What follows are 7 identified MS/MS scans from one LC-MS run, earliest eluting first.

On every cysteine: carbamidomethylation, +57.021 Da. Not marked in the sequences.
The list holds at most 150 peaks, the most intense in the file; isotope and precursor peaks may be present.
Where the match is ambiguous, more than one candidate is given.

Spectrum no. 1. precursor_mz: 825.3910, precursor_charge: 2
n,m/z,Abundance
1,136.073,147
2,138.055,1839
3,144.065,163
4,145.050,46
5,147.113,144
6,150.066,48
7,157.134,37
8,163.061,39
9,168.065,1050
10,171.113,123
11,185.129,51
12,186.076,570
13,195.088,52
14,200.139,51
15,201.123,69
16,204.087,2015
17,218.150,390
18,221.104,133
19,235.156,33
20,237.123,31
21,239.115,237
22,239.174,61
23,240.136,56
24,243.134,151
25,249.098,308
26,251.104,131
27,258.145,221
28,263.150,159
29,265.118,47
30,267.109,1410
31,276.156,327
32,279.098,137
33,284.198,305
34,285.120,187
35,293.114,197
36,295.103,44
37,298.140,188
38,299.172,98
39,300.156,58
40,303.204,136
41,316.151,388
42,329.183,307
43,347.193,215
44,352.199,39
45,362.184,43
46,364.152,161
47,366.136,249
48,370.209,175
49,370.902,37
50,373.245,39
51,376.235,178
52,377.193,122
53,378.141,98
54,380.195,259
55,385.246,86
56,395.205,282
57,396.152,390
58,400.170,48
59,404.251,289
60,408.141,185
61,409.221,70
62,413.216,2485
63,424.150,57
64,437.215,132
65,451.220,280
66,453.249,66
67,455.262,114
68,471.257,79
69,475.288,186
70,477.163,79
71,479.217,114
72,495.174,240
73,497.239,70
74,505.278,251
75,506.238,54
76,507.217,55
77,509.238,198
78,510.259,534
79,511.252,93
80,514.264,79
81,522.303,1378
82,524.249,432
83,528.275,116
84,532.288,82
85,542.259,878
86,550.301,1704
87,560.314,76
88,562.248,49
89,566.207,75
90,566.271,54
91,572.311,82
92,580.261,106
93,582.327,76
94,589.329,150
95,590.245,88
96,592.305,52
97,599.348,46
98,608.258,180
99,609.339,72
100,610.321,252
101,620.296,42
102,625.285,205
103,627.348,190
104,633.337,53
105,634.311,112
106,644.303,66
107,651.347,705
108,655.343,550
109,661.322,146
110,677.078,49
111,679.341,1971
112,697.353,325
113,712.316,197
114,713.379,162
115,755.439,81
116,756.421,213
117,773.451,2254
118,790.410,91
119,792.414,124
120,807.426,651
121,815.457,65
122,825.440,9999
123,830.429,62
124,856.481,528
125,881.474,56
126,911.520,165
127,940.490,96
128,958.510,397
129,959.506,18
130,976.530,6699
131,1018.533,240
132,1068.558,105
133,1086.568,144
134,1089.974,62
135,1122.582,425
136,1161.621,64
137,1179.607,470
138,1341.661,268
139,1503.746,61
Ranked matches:
#1 AIN[Glycan:HexNAc2Hex2Fuc1]ATGVK, 0.90
Backbone bonds with an ion: 6 of 7 | Order not fixed by the main ion series: A1-I2
Labelled peaks: [(138.055, "HexNAc fragment oxonium"), (144.065, "HexNAc fragment oxonium"), (147.113, "y1"), (168.065, "HexNAc-2H2O oxonium"), (186.076, "HexNAc-H2O oxonium"), (204.087, "HexNAc oxonium"), (240.136, "int(TGV-H2O)"), (258.145, "int(TGV)"), (299.172, "b3"), (303.204, "y3"), (329.183, "int(ATGV)"), (366.136, "HexHexNAc oxonium"), (370.209, "b4"), (404.251, "y4"), (471.257, "b5"), (475.288, "y5"), (511.252, "b6-NH3"), (528.275, "b6"), (589.329, "y6"), (599.348, "a7"), (609.339, "b7-H2O"), (610.321, "b7-NH3"), (627.348, "b7"), (773.451, "Y0"), (976.530, "Y1"), (1122.582, "Y1+Fuc"), (1179.607, "Y2"), (1341.661, "Y3")]

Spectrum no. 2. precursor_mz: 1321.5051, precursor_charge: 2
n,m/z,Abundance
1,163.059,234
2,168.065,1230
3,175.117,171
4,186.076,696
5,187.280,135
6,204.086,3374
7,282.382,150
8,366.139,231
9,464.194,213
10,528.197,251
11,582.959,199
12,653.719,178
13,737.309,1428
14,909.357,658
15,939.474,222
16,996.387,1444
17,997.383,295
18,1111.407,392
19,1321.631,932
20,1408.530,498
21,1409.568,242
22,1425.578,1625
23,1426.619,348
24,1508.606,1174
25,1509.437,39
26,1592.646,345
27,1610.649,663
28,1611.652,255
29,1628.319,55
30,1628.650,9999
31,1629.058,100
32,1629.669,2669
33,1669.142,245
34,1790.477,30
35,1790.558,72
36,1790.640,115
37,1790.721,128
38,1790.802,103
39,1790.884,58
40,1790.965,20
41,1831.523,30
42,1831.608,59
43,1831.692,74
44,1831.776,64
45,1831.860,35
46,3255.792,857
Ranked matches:
#1 LSN[Glycan:HexNAc2Hex5]DSGDCICER, 0.90
Backbone bonds with an ion: 6 of 11 | Order not fixed by the main ion series: L1-N3, G6-D7, C8-I9, C10-E11
Labelled peaks: [(168.065, "HexNAc-2H2O oxonium"), (175.117, "y1"), (186.076, "HexNAc-H2O oxonium"), (204.086, "HexNAc oxonium"), (366.139, "HexHexNAc oxonium"), (464.194, "y3"), (528.197, "Hex2HexNAc oxonium"), (737.309, "y5"), (909.357, "y7"), (996.387, "y8"), (997.383, "y8 isotope"), (1111.407, "y9"), (1425.578, "Y0"), (1628.650, "Y1")]

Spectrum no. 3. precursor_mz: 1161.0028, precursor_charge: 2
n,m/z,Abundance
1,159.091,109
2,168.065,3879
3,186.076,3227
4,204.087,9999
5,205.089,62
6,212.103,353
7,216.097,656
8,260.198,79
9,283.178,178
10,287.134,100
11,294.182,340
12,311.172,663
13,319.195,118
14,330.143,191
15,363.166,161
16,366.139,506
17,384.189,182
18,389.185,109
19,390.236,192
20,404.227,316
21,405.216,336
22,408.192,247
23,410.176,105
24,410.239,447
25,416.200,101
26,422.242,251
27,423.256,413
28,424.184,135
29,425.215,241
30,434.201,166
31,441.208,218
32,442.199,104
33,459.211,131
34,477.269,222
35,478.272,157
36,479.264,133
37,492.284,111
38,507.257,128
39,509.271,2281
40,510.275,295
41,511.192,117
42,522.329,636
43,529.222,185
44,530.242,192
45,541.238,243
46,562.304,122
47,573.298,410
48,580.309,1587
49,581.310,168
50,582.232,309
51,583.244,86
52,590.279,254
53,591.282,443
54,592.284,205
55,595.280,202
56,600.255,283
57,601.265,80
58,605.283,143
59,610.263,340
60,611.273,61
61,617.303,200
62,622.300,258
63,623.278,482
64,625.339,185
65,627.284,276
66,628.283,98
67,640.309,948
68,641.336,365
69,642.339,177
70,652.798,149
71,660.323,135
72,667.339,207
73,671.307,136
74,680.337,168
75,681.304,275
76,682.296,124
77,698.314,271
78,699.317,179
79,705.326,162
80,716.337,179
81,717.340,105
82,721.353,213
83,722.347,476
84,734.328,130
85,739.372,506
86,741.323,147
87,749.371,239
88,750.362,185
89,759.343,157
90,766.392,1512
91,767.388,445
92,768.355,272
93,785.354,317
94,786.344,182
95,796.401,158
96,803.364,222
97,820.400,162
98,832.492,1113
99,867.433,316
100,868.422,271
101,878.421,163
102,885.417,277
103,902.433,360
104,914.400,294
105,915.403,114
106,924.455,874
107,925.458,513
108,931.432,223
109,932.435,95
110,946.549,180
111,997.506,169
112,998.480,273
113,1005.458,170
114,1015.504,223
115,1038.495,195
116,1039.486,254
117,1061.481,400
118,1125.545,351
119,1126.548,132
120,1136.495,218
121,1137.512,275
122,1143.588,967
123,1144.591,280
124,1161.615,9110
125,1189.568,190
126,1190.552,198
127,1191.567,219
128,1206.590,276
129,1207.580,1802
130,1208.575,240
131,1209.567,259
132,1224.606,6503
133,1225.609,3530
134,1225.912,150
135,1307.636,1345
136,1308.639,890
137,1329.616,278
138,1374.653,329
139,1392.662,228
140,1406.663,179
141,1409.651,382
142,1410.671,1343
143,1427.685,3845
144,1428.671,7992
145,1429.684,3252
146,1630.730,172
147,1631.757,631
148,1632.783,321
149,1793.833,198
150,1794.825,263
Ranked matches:
#1 VSN[Glycan:HexNAc3Hex3]GTWASQFK with an M+1 precursor, 0.90
Backbone bonds with an ion: 9 of 10 | Order not fixed by the main ion series: F10-K11
Labelled peaks: [(168.065, "HexNAc-2H2O oxonium"), (186.076, "HexNAc-H2O oxonium"), (204.087, "HexNAc oxonium"), (205.089, "HexNAc oxonium isotope"), (216.097, "int(SQ)"), (287.134, "int(ASQ)"), (294.182, "y2"), (363.166, "int(SQF)"), (366.139, "HexHexNAc oxonium"), (404.227, "y3-H2O"), (405.216, "y3-NH3"), (422.242, "y3"), (425.215, "y7-H2O++"), (434.201, "int(ASQF)"), (441.208, "b5-H2O"), (509.271, "y4"), (510.275, "y4 isotope"), (580.309, "y5"), (581.310, "y5 isotope"), (627.284, "b6-H2O"), (628.283, "b6-H2O isotope"), (698.314, "b7-H2O"), (699.317, "b7-H2O isotope"), (716.337, "b7"), (717.340, "b7 isotope"), (749.371, "y6-NH3"), (766.392, "y6"), (767.388, "y6 isotope"), (785.354, "b8-H2O"), (786.344, "b8-NH3"), (803.364, "b8"), (867.433, "y7"), (914.400, "b9-NH3"), (915.403, "b9-NH3 isotope"), (924.455, "y8"), (925.458, "y8 isotope"), (931.432, "b9"), (932.435, "b9 isotope"), (1038.495, "y9"), (1061.481, "b10-NH3"), (1125.545, "y10"), (1126.548, "y10 isotope"), (1224.606, "Y0"), (1225.609, "Y0 isotope"), (1427.685, "Y1"), (1630.730, "Y2")]

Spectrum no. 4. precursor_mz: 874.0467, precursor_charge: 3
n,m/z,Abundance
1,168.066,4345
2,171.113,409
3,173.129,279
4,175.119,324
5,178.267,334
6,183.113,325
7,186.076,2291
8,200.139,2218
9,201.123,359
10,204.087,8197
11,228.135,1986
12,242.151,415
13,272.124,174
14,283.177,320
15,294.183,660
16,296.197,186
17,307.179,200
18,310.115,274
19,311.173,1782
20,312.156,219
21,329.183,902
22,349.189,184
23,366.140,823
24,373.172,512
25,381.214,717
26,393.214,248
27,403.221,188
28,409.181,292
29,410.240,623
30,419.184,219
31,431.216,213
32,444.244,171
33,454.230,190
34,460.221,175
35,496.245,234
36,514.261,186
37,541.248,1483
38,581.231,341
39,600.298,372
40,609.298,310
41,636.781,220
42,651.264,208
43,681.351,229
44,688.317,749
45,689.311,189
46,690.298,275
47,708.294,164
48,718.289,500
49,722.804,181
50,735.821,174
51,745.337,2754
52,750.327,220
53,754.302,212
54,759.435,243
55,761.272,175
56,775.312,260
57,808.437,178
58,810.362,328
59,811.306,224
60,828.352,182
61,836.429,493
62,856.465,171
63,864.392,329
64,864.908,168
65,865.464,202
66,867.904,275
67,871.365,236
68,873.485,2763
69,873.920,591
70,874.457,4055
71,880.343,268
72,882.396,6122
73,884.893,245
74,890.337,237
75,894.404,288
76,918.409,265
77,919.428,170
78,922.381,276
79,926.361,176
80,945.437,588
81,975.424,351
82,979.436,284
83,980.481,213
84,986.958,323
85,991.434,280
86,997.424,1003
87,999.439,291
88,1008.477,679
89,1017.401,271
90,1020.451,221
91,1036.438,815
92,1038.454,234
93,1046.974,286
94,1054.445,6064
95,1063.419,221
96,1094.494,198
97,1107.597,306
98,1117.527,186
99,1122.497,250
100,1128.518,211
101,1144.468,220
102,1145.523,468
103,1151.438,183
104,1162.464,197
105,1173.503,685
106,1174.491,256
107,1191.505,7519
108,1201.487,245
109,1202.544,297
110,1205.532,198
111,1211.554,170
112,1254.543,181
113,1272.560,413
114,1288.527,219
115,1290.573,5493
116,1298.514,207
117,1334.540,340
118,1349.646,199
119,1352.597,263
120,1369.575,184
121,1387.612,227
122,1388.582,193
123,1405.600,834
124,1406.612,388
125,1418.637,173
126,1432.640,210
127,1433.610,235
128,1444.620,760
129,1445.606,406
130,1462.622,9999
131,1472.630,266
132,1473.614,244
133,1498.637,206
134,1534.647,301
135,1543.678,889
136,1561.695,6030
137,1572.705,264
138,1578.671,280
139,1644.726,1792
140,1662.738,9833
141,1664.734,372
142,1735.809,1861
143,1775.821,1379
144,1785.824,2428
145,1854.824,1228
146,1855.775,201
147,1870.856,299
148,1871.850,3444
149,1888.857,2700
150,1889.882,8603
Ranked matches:
#1 N[Glycan:HexNAc2Hex2]ITVGDVHGDHGFCSFK, 0.90
Backbone bonds with an ion: 15 of 16 | Order not fixed by the main ion series: F16-K17
Labelled peaks: [(168.066, "HexNAc-2H2O oxonium"), (173.129, "int(TV-CO)"), (183.113, "int(TV-H2O)"), (186.076, "HexNAc-H2O oxonium"), (200.139, "a2"), (201.123, "int(TV)"), (204.087, "HexNAc oxonium"), (228.135, "b2"), (272.124, "int(VGD)"), (294.183, "y2"), (310.115, "int(HGD)"), (311.173, "b3-H2O"), (329.183, "b3"), (366.140, "HexHexNAc oxonium"), (373.172, "y6++"), (381.214, "y3"), (409.181, "int(GDVH)"), (410.240, "b4-H2O"), (541.248, "y4"), (600.298, "b6"), (636.781, "y11-H2O++"), (688.317, "y5"), (745.337, "y6"), (808.437, "a8"), (836.429, "b8"), (864.392, "y7-H2O"), (882.396, "y7"), (945.437, "Y0++"), (980.481, "a10"), (997.424, "y8"), (1008.477, "b10"), (1036.438, "y9-H2O"), (1046.974, "Y1++"), (1054.445, "y9"), (1173.503, "y10-H2O"), (1191.505, "y10"), (1272.560, "y11-H2O"), (1290.573, "y11"), (1405.600, "y12"), (1406.612, "y12 isotope"), (1444.620, "y13-H2O"), (1462.622, "y13"), (1543.678, "y14-H2O"), (1561.695, "y14"), (1578.671, "b15-H2O"), (1644.726, "y15-H2O"), (1662.738, "y15"), (1775.821, "y16"), (1889.882, "Y0")]

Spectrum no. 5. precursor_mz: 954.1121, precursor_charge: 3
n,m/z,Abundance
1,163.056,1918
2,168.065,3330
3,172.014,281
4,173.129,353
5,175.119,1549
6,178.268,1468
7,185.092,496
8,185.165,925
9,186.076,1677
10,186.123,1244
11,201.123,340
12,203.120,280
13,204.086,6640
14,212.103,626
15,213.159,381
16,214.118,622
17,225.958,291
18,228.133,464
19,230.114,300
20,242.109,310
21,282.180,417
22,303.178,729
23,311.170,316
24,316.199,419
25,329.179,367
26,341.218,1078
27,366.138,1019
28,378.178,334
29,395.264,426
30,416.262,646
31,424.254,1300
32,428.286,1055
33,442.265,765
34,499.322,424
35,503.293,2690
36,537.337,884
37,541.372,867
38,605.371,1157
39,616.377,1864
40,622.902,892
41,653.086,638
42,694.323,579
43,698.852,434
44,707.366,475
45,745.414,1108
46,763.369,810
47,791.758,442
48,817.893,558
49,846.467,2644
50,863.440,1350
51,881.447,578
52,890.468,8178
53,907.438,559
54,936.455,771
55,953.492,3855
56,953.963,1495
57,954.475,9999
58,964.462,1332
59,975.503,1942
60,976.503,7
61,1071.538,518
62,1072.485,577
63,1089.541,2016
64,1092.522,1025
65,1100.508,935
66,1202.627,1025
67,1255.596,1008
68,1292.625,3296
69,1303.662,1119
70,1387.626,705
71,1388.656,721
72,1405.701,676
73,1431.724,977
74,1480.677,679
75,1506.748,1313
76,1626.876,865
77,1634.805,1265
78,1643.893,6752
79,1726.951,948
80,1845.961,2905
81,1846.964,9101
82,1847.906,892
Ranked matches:
#1 IVQTIN[Glycan:HexNAc2Hex5]ETEISIQR, 0.90
Backbone bonds with an ion: 12 of 13 | Order not fixed by the main ion series: I1-V2
Labelled peaks: [(168.065, "HexNAc-2H2O oxonium"), (173.129, "int(IS-CO)"), (175.119, "y1"), (185.165, "a2"), (186.076, "HexNAc-H2O oxonium"), (201.123, "int(IS)"), (204.086, "HexNAc oxonium"), (212.103, "int(QT-H2O)"), (213.159, "b2"), (228.133, "int(VQ)"), (230.114, "int(QT)"), (303.178, "y2"), (311.170, "int(VQT-H2O)"), (329.179, "int(VQT)"), (341.218, "b3"), (366.138, "HexHexNAc oxonium"), (416.262, "y3"), (424.254, "b4-H2O"), (442.265, "b4"), (503.293, "y4"), (537.337, "b5-H2O"), (616.377, "y5"), (707.366, "y12-H2O++"), (745.414, "y6"), (846.467, "y7"), (975.503, "y8"), (976.503, "y8 isotope"), (1071.538, "y9-H2O"), (1089.541, "y9"), (1202.627, "y10"), (1303.662, "y11"), (1431.724, "y12"), (1643.893, "Y0"), (1846.964, "Y1")]

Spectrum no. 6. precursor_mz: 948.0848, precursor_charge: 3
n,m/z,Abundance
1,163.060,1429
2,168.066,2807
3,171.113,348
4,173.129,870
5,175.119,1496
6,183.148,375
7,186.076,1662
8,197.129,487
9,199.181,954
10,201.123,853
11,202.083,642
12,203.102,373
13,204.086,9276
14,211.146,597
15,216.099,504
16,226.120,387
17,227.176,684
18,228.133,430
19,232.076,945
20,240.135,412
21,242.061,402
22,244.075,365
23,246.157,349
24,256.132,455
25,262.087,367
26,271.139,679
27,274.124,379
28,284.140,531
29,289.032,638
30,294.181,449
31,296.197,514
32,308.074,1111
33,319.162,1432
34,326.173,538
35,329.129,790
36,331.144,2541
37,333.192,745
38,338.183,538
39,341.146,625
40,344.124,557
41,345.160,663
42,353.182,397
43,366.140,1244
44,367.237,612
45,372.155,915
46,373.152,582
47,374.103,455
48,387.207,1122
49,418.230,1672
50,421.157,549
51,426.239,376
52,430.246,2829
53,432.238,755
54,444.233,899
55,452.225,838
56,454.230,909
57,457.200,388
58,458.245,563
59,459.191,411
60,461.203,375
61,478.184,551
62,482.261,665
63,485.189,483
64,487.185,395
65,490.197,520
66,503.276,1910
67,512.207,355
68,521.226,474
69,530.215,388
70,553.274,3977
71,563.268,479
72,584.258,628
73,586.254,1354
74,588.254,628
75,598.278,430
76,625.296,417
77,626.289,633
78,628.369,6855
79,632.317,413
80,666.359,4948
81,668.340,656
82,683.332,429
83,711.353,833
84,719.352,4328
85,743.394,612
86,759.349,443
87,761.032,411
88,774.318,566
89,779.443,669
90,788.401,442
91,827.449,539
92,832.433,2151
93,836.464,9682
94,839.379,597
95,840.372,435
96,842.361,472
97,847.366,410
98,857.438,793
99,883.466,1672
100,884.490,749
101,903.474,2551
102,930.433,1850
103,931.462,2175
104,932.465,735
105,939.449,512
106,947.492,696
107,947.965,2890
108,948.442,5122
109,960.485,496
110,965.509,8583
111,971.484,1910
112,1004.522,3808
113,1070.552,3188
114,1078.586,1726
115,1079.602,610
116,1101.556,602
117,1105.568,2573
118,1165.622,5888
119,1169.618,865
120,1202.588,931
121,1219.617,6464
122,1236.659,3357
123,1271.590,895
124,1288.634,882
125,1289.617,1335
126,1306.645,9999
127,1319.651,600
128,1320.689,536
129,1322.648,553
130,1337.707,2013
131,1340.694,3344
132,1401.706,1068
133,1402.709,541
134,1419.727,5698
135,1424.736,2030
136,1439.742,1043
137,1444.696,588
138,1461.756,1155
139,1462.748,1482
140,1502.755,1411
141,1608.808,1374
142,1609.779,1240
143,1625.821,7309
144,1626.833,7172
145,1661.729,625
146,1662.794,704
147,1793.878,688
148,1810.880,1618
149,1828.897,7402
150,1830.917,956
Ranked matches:
#1 N[Glycan:HexNAc2Hex5]SSTASIEGILTNYR, 0.90
Backbone bonds with an ion: 13 of 14 | Order not fixed by the main ion series: N1-S2
Labelled peaks: [(168.066, "HexNAc-2H2O oxonium"), (171.113, "int(GI)"), (173.129, "int(SI-CO)"), (175.119, "y1"), (186.076, "HexNAc-H2O oxonium"), (199.181, "int(IL-CO)"), (201.123, "int(SI)"), (202.083, "b2"), (204.086, "HexNAc oxonium"), (216.099, "int(TN)"), (227.176, "int(IL)"), (338.183, "y2"), (366.140, "HexHexNAc oxonium"), (372.155, "b4-H2O"), (452.225, "y3"), (553.274, "y4"), (666.359, "y5"), (779.443, "y6"), (836.464, "y7"), (965.509, "y8"), (1078.586, "y9"), (1165.622, "y10"), (1236.659, "y11"), (1288.634, "b13"), (1337.707, "y12"), (1424.736, "y13"), (1625.821, "Y0"), (1626.833, "Y0 isotope"), (1828.897, "Y1")]

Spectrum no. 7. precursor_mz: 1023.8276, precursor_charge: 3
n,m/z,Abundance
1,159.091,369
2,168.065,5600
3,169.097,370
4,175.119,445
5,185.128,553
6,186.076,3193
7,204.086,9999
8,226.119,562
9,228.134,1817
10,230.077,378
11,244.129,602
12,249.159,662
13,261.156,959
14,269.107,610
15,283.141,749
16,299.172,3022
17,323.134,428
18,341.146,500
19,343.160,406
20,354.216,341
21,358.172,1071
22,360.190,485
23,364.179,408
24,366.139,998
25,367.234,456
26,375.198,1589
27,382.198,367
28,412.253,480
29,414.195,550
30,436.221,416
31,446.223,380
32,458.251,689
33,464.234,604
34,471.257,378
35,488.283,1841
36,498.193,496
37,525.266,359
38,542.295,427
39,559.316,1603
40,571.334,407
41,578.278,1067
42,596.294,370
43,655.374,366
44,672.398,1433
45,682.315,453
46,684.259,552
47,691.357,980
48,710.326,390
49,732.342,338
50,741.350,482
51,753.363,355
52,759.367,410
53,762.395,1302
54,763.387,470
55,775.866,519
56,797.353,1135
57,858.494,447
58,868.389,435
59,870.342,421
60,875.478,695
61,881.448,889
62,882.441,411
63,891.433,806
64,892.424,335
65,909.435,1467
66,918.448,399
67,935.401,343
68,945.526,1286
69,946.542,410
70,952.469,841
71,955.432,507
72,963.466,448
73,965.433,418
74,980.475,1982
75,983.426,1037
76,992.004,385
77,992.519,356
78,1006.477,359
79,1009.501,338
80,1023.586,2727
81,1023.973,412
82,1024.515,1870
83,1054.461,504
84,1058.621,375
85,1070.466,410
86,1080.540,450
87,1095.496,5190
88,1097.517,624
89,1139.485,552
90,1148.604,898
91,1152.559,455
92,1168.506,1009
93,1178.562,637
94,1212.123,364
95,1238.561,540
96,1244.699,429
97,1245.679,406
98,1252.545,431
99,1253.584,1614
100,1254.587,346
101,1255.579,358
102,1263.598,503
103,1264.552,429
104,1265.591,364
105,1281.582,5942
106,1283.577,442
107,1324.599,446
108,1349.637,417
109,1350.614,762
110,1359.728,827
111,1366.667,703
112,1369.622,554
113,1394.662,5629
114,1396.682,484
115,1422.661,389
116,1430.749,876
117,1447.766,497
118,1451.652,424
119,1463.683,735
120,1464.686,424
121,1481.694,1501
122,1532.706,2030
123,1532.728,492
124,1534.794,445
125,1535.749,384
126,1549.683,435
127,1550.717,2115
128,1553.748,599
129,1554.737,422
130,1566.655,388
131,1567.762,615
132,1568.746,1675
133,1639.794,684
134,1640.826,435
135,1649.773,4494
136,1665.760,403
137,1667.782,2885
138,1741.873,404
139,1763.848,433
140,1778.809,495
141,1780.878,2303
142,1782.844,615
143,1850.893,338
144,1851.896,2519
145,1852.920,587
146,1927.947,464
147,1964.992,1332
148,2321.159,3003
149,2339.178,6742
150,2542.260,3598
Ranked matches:
#1 LNALGESSHADWISSVLALNN[Glycan:HexNAc2Hex2]K, 0.90
Backbone bonds with an ion: 15 of 21 | Order not fixed by the main ion series: L1-N2, G5-H9, N21-K22
Labelled peaks: [(168.065, "HexNAc-2H2O oxonium"), (185.128, "int(AL)"), (186.076, "HexNAc-H2O oxonium"), (204.086, "HexNAc oxonium"), (228.134, "b2"), (244.129, "y2-NH3"), (261.156, "y2"), (299.172, "b3"), (358.172, "y3-NH3"), (366.139, "HexHexNAc oxonium"), (375.198, "y3"), (412.253, "b4"), (488.283, "y4"), (542.295, "y5-NH3"), (559.316, "y5"), (672.398, "y6"), (741.350, "b14++"), (775.866, "b15-H2O++"), (858.494, "y8"), (881.448, "a9"), (891.433, "b9-H2O"), (909.435, "b9"), (945.526, "y9"), (963.466, "b10-NH3"), (980.475, "b10"), (1095.496, "b11"), (1244.699, "y11"), (1253.584, "a12"), (1254.587, "a12 isotope"), (1263.598, "b12-H2O"), (1264.552, "b12-NH3"), (1281.582, "b12"), (1359.728, "y12"), (1366.667, "a13"), (1394.662, "b13"), (1430.749, "y13"), (1463.683, "b14-H2O"), (1464.686, "b14-H2O isotope"), (1481.694, "b14"), (1550.717, "b15-H2O"), (1568.746, "b15"), (1639.794, "a16"), (1649.773, "b16-H2O"), (1667.782, "b16"), (1763.848, "b17-NH3"), (1780.878, "b17"), (1851.896, "b18"), (1927.947, "y18"), (1964.992, "b19"), (2339.178, "Y0"), (2542.260, "Y1")]

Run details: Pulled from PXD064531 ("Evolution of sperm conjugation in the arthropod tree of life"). Experimental condition: organism: Cuerna striata; material: spermatostyles (pooled from several males); extract: SDS-PAGE gel slice, in-gel tryptic digest; fraction: gel slice 3. Proteolysis was carried out with trypsin. Data were collected on Orbitrap Fusion Lumos.